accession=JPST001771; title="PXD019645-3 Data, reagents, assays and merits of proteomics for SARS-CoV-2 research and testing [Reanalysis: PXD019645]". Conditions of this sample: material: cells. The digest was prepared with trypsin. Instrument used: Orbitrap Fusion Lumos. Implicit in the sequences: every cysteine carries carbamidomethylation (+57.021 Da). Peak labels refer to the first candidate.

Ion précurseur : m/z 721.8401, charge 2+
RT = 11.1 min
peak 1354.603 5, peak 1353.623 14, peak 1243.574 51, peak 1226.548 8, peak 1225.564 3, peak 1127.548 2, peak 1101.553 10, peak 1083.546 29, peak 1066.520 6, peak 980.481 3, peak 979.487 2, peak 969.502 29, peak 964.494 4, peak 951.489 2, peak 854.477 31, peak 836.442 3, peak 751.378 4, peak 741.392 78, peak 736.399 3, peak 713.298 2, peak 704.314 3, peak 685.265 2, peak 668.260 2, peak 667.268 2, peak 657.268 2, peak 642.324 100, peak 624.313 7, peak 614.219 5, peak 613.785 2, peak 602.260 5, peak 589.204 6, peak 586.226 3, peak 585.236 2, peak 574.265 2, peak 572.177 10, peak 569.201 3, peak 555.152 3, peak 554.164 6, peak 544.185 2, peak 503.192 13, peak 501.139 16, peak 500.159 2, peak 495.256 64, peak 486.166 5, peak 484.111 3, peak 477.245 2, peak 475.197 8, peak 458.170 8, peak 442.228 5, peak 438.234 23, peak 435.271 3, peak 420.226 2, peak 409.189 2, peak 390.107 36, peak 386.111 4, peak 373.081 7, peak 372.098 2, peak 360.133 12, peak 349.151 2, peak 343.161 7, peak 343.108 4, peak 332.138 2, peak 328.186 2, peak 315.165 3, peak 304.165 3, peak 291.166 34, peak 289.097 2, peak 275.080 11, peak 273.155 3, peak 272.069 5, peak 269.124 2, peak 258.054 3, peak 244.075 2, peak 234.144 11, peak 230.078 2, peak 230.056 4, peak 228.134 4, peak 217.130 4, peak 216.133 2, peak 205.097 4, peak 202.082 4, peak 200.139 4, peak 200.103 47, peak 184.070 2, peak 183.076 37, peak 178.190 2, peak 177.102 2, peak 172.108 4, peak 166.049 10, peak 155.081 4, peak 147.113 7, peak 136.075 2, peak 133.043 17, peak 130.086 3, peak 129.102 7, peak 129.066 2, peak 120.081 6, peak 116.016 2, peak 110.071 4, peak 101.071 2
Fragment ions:
  147.113 y1+ +K
  234.144 y2+ +S
  291.166 y3+ +G
  438.234 y4+ +F
  495.256 y5+ +G
  642.324 y6+ +F
  741.392 y7+ +V
  854.477 y8+ +I
  969.502 y9+ +D
  1083.546 y10+ +N
  1243.574 y11+ +C
  200.103 b2+ +AQ
  360.133 b3+ +C
  589.204 b5+ +ND
  129.102 y1-H2O+
  130.086 y1-NH3+
  216.133 y2-H2O+
  273.155 y3-H2O+
  420.226 y4-H2O+
  477.245 y5-H2O+
  624.313 y6-H2O+
  951.489 y9-H2O+
  1066.520 y10-NH3+
  1225.564 y11-H2O+
  1226.548 y11-NH3+
  1353.623 y12-H2O+
  1354.603 y12-NH3+
  183.076 b2-NH3+
  343.108 b3-NH3+
  572.177 b5-NH3+
  685.265 b6-NH3+
  172.108 a2+
  332.138 a3+
  177.102 int(FG-CO)
  202.082 int(ND-CO)
  205.097 int(FG)
  230.078 int(ND)
  275.080 int(CN)
  289.097 int(QC)
  304.165 int(VFG)
  328.186 int(DIV)
  343.161 int(NDI)
  349.151 int(GFGS)
  390.107 int(CND)
  409.189 int(FGFG)
  442.228 int(NDIV)
  503.192 int(CNDI)
  101.071 Q immonium
  120.081 F immonium
  133.043 C(cam) immonium
Top candidate: AQCNDIVFGFGSK, 0.99
Elemental formula: C63H95N17O20S; Calculated mass: 1441.6660 Da; Error: -0.2 ppm; Intensity explained: 80%; Cleavages seen: 11 of 12; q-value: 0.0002; Measured neutral mass: 1441.666 Da; Residues whose order the peaks leave open: A1-Q2